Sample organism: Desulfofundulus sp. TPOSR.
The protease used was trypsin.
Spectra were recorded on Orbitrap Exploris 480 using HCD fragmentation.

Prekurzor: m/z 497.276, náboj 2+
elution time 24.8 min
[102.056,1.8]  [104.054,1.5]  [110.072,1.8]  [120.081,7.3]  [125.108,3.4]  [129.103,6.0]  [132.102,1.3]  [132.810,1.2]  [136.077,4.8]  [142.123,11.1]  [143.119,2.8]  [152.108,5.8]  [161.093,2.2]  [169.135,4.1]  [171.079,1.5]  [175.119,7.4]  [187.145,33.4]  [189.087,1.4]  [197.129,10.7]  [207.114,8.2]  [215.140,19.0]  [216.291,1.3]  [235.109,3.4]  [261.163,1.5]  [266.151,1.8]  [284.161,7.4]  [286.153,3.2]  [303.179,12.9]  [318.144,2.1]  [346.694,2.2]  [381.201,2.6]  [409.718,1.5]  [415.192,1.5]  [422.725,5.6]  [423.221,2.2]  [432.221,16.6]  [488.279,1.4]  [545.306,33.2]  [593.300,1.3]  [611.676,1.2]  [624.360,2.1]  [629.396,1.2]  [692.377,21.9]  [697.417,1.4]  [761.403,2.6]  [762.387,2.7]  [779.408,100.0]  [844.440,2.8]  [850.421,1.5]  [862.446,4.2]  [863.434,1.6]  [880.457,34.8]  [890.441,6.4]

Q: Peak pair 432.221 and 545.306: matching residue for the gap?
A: They sit 113.085 apart, and that matches leucine or isoleucine (L/I) (residue mass 113.084).

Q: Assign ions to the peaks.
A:
ion	m/z
y1	175.119
y2	303.179
y3	432.221
y4	545.306
y5	692.377
y5 2+	346.694
y6	779.408
y7	880.457
b2	215.140
y2-NH3	286.153
y3-NH3	415.192
y6-H2O	761.403
y6-NH3	762.387
y6-H2O 2+	381.201
y7-H2O	862.446
y7-NH3	863.434
b2-H2O	197.129
b3-H2O	284.161
a2	187.145
int TS-CO	161.093
int TS-H2O	171.079
int TS	189.087
int SF-CO	207.114
int SF	235.109
int FL	261.163
imm E	102.056
imm F	120.081

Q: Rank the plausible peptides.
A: {"LTSFLEQR": 0.99}

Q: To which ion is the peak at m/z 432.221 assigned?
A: Assignment for m/z 432.221: y3, i.e. the last 3 residues (EQR), charge 1+.

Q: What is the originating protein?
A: Uncharacterized conserved protein YacL, contains PIN and TRAM domains (SAMN02745219_01604, A0A1M6G2T1, Desulfofundulus thermosubterraneus), residues 70 to 77.